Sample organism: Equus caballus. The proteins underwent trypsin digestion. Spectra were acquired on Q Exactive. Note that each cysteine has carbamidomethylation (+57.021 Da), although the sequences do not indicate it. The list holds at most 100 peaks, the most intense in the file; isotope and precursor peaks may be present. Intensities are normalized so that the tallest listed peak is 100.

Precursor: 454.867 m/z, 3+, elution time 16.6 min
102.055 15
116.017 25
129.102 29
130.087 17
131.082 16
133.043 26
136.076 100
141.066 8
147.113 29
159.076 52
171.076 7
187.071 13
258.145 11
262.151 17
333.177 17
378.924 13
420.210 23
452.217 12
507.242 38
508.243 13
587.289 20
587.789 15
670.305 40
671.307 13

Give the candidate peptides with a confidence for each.
ASTSSCVYSSGEK (prob. 99%)

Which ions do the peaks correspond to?
147.11 [y1], 333.18 [y3], 420.21 [y4], 507.24 [y5], 670.31 [y6], 159.08 [b2], 129.10 [y1-H2O], 130.09 [y1-NH3], 258.15 [y2-H2O], 141.07 [b2-H2O], 131.08 [a2], 187.07 [int GE], 102.06 [imm. E], 133.04 [imm. C(cam)], 136.08 [imm. Y], 508.24 [y5 M+1], 671.31 [y6 M+1]

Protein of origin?
Complement component 4 binding protein alpha (C4BPA, A0A3Q2HVB6), residues 502 to 514.

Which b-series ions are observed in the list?
b2.